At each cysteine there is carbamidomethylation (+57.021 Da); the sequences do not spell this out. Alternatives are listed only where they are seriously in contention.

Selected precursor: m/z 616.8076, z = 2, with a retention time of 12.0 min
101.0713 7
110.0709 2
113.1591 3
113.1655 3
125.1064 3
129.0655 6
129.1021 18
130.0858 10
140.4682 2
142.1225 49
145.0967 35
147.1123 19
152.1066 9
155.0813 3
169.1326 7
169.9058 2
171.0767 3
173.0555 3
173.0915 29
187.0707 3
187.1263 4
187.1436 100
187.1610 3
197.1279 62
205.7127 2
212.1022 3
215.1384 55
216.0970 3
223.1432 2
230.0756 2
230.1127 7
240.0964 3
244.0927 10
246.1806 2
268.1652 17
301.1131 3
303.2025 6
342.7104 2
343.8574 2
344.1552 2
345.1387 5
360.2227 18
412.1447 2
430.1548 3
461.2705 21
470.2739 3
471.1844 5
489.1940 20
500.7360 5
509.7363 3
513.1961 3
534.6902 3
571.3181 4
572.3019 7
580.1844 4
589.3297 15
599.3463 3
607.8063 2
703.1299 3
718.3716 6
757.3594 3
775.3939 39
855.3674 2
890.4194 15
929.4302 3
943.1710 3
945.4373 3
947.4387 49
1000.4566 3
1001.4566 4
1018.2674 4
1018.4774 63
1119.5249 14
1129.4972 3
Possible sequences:
1. ITAGDGQ[Deamidated]QTGGVK, 99%
Modifications: deamidation on Q7
Calculated monoisotopic mass: 1231.6044 Da
Error: -3.1 ppm
Explained intensity: 80%
Backbone bonds with an ion: 12 of 12
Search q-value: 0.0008
Observed mass: 1231.601 Da
Order not shown by the fragments: none
Fragment annotation:
- Imm-Q, 101.0713
- AG internal, 129.0655
- y1-H2O+, 129.1021
- y1-NH3+, 130.0858
- TA-CO internal, 145.0967
- y1+, 147.1123
- TA-H2O internal, 155.0813
- GD internal, 173.0555
- TA internal, 173.0915
- GQ[Deamidated] internal, 187.0707
- a2+, 187.1436
- b2-H2O+, 197.1279
- QT-H2O internal, 212.1022
- b2+, 215.1384
- TGG internal, 216.0970
- GDG internal, 230.0756
- QT internal, 230.1127
- AGD internal, 244.0927
- y2+, 246.1806
- b3-H2O+, 268.1652
- AGDG internal, 301.1131
- y3+, 303.2025
- QTGG internal, 344.1552
- TAGD internal, 345.1387
- y4+, 360.2227
- DGQ[Deamidated]Q internal, 430.1548
- y5+, 461.2705
- y11-H2O++, 500.7360
- y6-H2O+, 571.3181
- y6-NH3+, 572.3019
- y6+, 589.3297
- precursor-H2O++, 607.8063
- y7+, 718.3716
- y8+, 775.3939
- y9+, 890.4194
- y10-H2O+, 929.4302
- y10+, 947.4387
- y11-NH3+, 1001.4566
- y11+, 1018.4774
- y12+, 1119.5249

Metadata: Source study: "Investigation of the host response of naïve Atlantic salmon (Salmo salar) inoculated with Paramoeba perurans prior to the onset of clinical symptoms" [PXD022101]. The sample analysed here came from Salmo salar. Protein cleavage by trypsin. MS instrument: Q Exactive | fragmentation: HCD.